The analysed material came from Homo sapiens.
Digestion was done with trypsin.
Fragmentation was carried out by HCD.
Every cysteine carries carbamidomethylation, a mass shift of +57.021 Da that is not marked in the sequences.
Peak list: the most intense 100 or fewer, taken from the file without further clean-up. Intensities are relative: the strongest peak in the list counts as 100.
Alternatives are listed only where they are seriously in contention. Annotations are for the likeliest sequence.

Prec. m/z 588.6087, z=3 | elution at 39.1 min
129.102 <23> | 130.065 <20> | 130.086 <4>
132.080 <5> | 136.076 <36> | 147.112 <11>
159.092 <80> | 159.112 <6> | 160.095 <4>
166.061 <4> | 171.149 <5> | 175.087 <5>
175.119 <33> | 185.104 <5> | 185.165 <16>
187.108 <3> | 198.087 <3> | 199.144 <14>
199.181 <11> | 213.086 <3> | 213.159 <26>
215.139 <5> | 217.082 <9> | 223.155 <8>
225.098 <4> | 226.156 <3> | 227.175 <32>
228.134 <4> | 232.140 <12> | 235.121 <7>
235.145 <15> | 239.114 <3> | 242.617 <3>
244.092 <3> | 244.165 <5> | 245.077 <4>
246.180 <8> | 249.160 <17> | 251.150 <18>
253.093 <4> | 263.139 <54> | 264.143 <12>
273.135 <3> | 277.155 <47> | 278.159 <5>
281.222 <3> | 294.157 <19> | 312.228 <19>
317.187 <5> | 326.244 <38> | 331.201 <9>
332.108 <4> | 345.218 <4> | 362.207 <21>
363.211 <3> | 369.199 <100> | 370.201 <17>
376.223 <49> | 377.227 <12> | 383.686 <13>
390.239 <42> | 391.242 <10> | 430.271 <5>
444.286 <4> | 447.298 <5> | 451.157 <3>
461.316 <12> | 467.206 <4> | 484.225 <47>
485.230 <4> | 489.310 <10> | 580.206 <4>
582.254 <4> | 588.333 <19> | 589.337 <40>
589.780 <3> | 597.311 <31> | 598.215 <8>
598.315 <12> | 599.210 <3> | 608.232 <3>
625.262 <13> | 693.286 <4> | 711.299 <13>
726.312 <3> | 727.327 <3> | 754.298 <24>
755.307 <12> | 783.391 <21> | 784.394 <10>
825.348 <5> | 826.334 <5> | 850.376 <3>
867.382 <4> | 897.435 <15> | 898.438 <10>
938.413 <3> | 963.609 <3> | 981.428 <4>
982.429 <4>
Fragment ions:
m/z 175.119: y_1
m/z 232.140: y_2
m/z 369.199: y_3
m/z 185.104: y_3++
m/z 484.225: y_4
m/z 242.617: y_4++
m/z 597.311: y_5
m/z 783.391: y_6
m/z 897.435: y_7
m/z 294.157: b_2
m/z 625.262: b_5
m/z 754.298: b_6
m/z 867.382: b_7
m/z 981.428: b_8
m/z 467.206: y_4-NH3
m/z 383.686: y_6-NH3++
m/z 727.327: y_12-NH3++
m/z 129.102: a_1
m/z 332.108: internal TDD
m/z 159.092: imm. W
m/z 160.095: imm. W M+1
m/z 370.201: y_3 M+1
m/z 485.230: y_4 M+1
m/z 598.315: y_5 M+1
m/z 755.307: b_6 M+1
m/z 784.394: y_6 M+1
m/z 898.438: y_7 M+1
m/z 982.429: b_8 M+1
Interpretation: (+43.01)-LHTDDELNWLDHGR - high, 99%
Formula: C75H110N24O26
Error: +1.1 ppm
Taxon: Homo sapiens
Neutral mass: 1762.804 Da
Order not shown by the fragments: L1-H2, T3-D5